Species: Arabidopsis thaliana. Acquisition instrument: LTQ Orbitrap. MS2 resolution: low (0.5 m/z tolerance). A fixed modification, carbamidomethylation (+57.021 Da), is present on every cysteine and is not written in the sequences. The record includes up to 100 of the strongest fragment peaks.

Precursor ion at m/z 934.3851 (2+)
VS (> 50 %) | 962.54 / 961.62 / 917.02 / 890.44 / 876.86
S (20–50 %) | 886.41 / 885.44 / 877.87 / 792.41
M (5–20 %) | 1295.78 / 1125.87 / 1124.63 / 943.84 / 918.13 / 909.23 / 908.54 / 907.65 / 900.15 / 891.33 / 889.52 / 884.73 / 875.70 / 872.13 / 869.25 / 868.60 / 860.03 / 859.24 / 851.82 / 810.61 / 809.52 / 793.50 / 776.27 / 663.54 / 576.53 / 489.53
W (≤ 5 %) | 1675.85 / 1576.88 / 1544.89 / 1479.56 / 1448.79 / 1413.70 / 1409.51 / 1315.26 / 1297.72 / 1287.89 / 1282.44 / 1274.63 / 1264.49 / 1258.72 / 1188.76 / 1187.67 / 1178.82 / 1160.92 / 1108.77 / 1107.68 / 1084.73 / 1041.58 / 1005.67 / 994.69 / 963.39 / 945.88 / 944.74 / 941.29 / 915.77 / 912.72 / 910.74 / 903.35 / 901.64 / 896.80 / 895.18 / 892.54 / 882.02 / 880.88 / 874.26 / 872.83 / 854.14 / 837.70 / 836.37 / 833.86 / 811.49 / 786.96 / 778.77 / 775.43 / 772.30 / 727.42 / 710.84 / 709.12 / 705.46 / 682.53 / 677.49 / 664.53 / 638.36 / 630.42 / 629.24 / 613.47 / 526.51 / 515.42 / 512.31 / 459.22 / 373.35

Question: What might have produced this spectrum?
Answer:
1. QYS(+79.97)NGNYPSNSSSLNR (0.90)
2. QY(+79.97)SNGNYPSNSSSLNR (0.05)
These differ only in where the modification sits.

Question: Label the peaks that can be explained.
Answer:
961.62,y9
890.44,b7-NH3
962.54,y9 iso1
885.44,precursor-H3PO4 2+
809.52,b7-H3PO4
889.52,b7-H2O
1124.63,y10
907.65,b7
891.33,b7-NH3 iso1
576.53,y5
663.54,y6
1295.78,y12
489.53,y4
810.61,b7-H3PO4 iso1
1187.67,b10-H2O
613.47,b5-NH3
664.53,y6 iso1
1274.63,b11-H2O
1576.88,y14
727.42,b6-NH3
1188.76,b10-H2O iso1
1675.85,b15-H2O

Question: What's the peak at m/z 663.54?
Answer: m/z 663.54: y6, the last 6 residues (SSSLNR), charge 1+.